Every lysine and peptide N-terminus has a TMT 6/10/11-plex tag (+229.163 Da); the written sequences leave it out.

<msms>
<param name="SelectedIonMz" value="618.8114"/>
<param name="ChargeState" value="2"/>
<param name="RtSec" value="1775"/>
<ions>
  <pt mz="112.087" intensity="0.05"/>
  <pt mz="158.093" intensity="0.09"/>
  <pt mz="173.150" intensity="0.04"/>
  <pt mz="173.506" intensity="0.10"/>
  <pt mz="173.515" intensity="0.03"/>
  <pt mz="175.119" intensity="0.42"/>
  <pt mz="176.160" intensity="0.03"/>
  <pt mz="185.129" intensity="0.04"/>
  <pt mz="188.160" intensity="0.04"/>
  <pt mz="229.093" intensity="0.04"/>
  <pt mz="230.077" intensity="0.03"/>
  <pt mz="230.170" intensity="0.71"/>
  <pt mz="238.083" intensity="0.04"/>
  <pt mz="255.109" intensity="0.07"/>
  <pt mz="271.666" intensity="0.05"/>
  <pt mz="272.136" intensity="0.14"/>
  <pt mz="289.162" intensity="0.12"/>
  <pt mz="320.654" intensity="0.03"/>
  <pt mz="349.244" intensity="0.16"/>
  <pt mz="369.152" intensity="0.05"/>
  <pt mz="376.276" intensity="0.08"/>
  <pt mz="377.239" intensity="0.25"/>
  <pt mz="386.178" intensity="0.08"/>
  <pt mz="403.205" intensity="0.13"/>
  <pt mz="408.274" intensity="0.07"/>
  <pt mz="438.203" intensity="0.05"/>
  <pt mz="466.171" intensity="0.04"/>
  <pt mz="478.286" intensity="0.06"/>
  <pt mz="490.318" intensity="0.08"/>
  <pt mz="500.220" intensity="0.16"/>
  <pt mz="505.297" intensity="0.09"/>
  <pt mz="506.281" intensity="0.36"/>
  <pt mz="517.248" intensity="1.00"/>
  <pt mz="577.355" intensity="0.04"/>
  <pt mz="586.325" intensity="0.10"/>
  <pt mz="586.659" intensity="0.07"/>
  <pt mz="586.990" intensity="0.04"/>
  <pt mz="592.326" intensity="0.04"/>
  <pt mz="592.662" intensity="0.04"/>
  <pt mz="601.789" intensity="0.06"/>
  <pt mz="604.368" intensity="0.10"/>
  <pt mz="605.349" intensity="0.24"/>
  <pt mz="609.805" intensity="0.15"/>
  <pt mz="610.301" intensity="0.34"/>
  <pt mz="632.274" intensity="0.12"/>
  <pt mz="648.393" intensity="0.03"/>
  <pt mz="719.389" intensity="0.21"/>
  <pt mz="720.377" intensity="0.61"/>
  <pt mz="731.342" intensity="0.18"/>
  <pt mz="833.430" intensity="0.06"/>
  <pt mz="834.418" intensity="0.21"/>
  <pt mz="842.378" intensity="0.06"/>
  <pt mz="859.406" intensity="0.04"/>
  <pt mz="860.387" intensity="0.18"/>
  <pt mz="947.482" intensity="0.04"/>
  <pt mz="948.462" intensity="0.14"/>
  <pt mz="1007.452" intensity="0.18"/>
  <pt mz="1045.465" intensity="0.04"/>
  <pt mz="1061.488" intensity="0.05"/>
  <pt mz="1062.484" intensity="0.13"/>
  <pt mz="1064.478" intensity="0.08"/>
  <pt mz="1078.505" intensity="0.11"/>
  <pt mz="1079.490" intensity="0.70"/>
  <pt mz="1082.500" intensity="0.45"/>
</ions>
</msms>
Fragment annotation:
Imm-R-NH3	112.087
y1-NH3	158.093
y1	175.119
int. NN	229.093
int. DN	230.077
intact tag	230.170
y2-NH3	272.136
y2	289.162
a1	349.244
b1	377.239
y3-NH3	386.178
y3	403.205
a2	478.286
y4-NH3	500.220
b2	506.281
y4	517.248
a3	577.355
b3	605.349
precursor-H2O(2+)	609.805
precursor-NH3(2+)	610.301
y5	632.274
b4	720.377
y6	731.342
b5	834.418
y7-H2O	842.378
y7	860.387
b6	948.462
Candidates, best first:
* FQ(deam)VDNNNR - 99%
Mods: deamidation on Q2
Cleavages seen: 7 of 7
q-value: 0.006
Observed mass: 1235.608 Da

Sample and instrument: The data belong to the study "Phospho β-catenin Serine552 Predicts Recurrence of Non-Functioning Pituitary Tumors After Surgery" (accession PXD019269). Sample: Homo sapiens. Conditions of this sample: material: pituitary tumour tissue; clinical group: non-functioning pituitary tumour; extract: TiO2 phosphopeptide enrichment; tmt channels: non-invasive/non-recurrent (126), invasive (127, 129), recurrent (130); fraction: bRPLC fraction 8. Proteolysis: trypsin. Instrument: LTQ Orbitrap (fragmentation by HCD).